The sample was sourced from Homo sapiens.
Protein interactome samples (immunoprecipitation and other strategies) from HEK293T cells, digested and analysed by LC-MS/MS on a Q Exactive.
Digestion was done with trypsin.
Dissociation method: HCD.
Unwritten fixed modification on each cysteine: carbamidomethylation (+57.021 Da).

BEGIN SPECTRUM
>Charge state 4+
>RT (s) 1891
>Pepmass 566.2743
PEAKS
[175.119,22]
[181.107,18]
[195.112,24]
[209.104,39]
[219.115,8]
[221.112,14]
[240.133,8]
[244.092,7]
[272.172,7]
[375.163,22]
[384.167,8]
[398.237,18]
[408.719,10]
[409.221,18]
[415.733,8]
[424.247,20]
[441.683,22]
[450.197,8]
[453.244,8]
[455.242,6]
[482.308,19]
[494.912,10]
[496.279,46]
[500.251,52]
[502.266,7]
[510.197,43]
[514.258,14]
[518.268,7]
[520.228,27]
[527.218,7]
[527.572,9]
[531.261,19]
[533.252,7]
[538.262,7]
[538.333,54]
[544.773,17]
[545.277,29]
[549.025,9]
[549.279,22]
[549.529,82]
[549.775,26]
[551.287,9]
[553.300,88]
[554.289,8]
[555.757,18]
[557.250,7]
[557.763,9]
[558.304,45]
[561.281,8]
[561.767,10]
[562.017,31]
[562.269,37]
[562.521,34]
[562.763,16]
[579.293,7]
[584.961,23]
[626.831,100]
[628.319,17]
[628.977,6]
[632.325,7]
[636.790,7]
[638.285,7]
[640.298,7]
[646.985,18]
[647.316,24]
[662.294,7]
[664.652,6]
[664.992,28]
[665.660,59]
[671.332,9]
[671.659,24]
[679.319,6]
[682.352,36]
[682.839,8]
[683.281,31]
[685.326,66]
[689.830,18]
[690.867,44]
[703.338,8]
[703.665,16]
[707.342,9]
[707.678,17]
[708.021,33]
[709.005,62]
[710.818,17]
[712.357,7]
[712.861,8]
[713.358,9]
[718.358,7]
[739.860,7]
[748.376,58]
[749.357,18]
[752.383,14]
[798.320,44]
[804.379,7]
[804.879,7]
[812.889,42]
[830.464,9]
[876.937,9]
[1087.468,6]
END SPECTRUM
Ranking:
- HADGEKEDQFNGSPPRPQPR, probability 99%
Formula: C95H144N32O33
Monoisotopic mass: 2261.0574 Da
Mass error: +4.7 ppm
Share of listed intensity explained: 48%
Cleavages seen: 13 of 19
Source protein: Protein virilizer homolog (VIRMA, Q69YN4)
Residues: 161-180
Organism: Homo sapiens
Precursor neutral mass: 2261.068 Da
Residues whose order the peaks leave open: G4-E5, G12-S13, P14-Q18
Matched peaks:
175.119  y1
181.107  a2
195.112  int. PP
209.104  b2
244.092  int. DQ
272.172  y2
375.163  b7-H2O^2
384.167  b7^2
415.733  y7-NH3^2
424.247  y7^2
441.683  b8^2
496.279  y9^2
510.197  b5
544.773  y10-NH3^2
553.300  y10^2
561.767  p-H2O^4
562.017  p-NH3^4
562.269  p-NH3^4 M+1
562.521  p-NH3^4 M+2
584.961  y15^3
626.831  y11^2
638.285  b6
646.985  y17^3
647.316  y17^3 M+1
682.352  y12-NH3^2
685.326  y18^3
690.867  y12^2
709.005  y19^3
739.860  y13-NH3^2
748.376  y13^2
804.379  y14-NH3^2
804.879  y14-NH3^2 M+1
812.889  y14^2
830.464  y7-NH3
876.937  y15^2